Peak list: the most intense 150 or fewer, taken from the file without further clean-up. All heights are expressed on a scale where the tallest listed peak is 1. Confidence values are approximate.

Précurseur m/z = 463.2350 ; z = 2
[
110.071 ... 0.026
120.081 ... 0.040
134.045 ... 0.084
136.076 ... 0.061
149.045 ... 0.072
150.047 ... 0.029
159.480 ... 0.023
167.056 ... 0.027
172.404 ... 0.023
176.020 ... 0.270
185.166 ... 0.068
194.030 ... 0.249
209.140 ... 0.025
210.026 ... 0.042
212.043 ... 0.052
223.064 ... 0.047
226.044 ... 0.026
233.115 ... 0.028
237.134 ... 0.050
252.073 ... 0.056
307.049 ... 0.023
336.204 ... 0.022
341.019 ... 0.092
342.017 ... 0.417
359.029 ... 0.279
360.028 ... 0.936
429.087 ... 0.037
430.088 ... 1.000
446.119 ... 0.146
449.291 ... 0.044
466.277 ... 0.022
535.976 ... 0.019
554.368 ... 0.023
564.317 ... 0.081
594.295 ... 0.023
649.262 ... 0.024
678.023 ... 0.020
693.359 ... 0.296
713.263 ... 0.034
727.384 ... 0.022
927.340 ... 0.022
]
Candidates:
#1 HVVLDEVD 85%
Molecular formula: C40H64N10O15; Error: +0.2 ppm; Precursor neutral mass: 924.455 Da; Specificity: one end was not made by the enzyme; Residues the ladder does not order: H1-V2
Assigned peaks: 110.071: imm. H, 134.045: y1, 209.140: a2, 233.115: y2, 237.134: b2, 336.204: b3, 449.291: b4, 564.317: b5, 693.359: b6

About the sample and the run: This sample is of Homo sapiens origin. Sample details: strain: HEK293T; material: cell lysate immunoprecipitate; genotype: overexpression of tagged ZMYND8, ubiquitin and SPOP. Protease: trypsin. The measurements were made on LTQ Orbitrap Elite. Processing: isotope clusters collapsed and converted to charge 1; other peaks left as measured.